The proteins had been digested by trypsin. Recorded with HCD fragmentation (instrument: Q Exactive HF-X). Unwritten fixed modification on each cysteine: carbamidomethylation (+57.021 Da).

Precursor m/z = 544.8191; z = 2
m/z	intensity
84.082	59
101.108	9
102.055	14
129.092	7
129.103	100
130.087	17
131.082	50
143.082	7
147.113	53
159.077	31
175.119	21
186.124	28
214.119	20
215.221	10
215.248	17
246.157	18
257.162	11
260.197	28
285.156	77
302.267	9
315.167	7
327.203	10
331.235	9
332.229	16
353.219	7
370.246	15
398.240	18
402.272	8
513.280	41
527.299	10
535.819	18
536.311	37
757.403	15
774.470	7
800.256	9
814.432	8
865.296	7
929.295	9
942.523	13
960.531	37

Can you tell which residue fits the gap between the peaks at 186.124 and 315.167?
It works out to 129.043, which fits glutamate (E) (residue mass 129.043).

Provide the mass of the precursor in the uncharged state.
1087.624 Da = 2 × (m/z − 1.00728).

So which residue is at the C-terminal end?
Lysine [K].

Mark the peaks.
[(147.11, "y1 +K"), (332.23, "y3 +GK"), (774.47, "y7"), (960.53, "y9 +GE"), (186.12, "b2 +KG"), (315.17, "b3 +E"), (757.40, "b7"), (814.43, "b8 +G"), (942.52, "b9 +K"), (129.10, "y1-H2O"), (130.09, "y1-NH3"), (101.11, "a1"), (535.82, "p-H2O 2+"), (536.31, "p-NH3 2+"), (84.08, "K-NH3 immonium"), (102.06, "E immonium")]

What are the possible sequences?
1) KGETEIVGKK, probability 0.99

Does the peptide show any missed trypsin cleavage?
The enzyme failed to cut after K1 and K9, giving a count of 2.